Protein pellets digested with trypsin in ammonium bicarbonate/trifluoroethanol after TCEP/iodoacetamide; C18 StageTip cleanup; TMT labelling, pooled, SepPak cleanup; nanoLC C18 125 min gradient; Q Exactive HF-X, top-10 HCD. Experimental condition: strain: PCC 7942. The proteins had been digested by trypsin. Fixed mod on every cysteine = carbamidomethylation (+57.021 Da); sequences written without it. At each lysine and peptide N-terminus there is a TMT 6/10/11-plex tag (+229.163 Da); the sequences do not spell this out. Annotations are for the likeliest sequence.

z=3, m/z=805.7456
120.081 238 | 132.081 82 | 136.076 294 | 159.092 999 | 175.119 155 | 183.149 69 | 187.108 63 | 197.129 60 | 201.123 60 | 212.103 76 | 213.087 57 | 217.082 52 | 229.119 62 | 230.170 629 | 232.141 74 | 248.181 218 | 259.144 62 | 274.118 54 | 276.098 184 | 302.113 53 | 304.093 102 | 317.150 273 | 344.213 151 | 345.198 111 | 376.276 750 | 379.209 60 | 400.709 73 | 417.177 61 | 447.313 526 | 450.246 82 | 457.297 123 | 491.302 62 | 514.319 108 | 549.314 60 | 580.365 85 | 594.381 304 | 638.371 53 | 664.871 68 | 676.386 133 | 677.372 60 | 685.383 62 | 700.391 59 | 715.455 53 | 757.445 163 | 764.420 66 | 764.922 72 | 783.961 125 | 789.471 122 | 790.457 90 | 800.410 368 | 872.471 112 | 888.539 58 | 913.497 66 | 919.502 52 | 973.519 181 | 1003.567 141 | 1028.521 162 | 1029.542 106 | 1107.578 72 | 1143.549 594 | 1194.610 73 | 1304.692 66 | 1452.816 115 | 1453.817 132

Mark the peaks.
376.276 → y1
447.313 → y2
594.381 → y3
757.445 → y4
872.471 → y5
973.519 → y6
344.213 → b1
457.297 → b2
514.319 → b3
685.383 → b5
800.410 → b6
913.497 → b7
1028.521 → b8
1143.549 → b9
201.123 → int(DL-CO)
217.082 → int(TD)
229.119 → int(DL)
274.118 → int(DW-CO)
302.113 → int(DW)
120.081 → imm. F
136.076 → imm. Y
159.092 → imm. W
230.170 → whole tag

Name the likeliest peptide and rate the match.
NLGGNDLDDWLTDYFAK
Chance of being right: 99%
Not ruled out: none in contention

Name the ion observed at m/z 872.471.
The peak at m/z 872.471 is the ion y5, which here means the last 5 residues (DYFAK), charge 1+.

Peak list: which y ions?
y1, y2, y3, y4, y5 and y6.